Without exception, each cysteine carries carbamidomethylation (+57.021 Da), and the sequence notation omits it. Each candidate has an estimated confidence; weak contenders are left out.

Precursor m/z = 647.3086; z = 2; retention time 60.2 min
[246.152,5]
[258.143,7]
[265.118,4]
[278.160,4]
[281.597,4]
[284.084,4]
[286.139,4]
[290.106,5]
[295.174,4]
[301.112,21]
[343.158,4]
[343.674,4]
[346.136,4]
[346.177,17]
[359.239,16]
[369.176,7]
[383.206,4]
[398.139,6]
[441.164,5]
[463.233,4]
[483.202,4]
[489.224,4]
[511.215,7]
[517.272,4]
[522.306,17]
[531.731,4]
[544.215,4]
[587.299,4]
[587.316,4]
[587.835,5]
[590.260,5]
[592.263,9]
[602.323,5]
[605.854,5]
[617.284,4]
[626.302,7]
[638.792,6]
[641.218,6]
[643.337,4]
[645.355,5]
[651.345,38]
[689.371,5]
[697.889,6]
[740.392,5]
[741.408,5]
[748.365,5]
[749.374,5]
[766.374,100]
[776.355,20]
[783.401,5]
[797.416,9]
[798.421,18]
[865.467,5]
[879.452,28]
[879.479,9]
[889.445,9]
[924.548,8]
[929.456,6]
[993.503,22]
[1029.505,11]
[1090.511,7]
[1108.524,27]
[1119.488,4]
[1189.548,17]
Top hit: NADNIDEYLAR
Estimated confidence: high
PTMs: none; Error: +2.3 ppm; Explained intensity: 51%; Cleavages seen: 9 of 10; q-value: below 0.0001; Protein: Fatty acid synthase subunit alpha (fas2, Q10289); Residues: 1569-1579; Order taken from the database: N1-A2
Marked peaks:
[246.152,5] <y2>
[258.143,7] <none>
[265.118,4] <none>
[278.160,4] <none>
[281.597,4] <none>
[284.084,4] <b3-NH3>
[286.139,4] <none>
[290.106,5] <none>
[295.174,4] <none>
[301.112,21] <b3>
[343.158,4] <int DNI>
[343.674,4] <none>
[346.136,4] <none>
[346.177,17] <none>
[359.239,16] <y3>
[369.176,7] <none>
[383.206,4] <none>
[398.139,6] <none>
[441.164,5] <none>
[463.233,4] <none>
[483.202,4] <none>
[489.224,4] <none>
[511.215,7] <b5-NH3>
[517.272,4] <none>
[522.306,17] <y4>
[531.731,4] <none>
[544.215,4] <none>
[587.299,4] <none>
[587.316,4] <none>
[587.835,5] <none>
[590.260,5] <none>
[592.263,9] <none>
[602.323,5] <none>
[605.854,5] <none>
[617.284,4] <none>
[626.302,7] <none>
[638.792,6] <prec-NH3++>
[641.218,6] <none>
[643.337,4] <none>
[645.355,5] <none>
[651.345,38] <y5>
[689.371,5] <none>
[697.889,6] <none>
[740.392,5] <none>
[741.408,5] <none>
[748.365,5] <y6-H2O>
[749.374,5] <none>
[766.374,100] <y6>
[776.355,20] <none>
[783.401,5] <none>
[797.416,9] <none>
[798.421,18] <none>
[865.467,5] <none>
[879.452,28] <y7>
[879.479,9] <none>
[889.445,9] <none>
[924.548,8] <none>
[929.456,6] <none>
[993.503,22] <y8>
[1029.505,11] <none>
[1090.511,7] <y9-H2O>
[1108.524,27] <y9>
[1119.488,4] <b10>
[1189.548,17] <none>

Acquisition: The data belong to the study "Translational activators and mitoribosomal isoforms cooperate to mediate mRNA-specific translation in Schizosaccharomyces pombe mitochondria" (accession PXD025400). Species: Schizosaccharomyces pombe 927. Conditions of this sample: material: mitochondria; extract: anti-cMyc immunoprecipitate. The digest was prepared with trypsin. The instrument in this experiment was timsTOF Pro.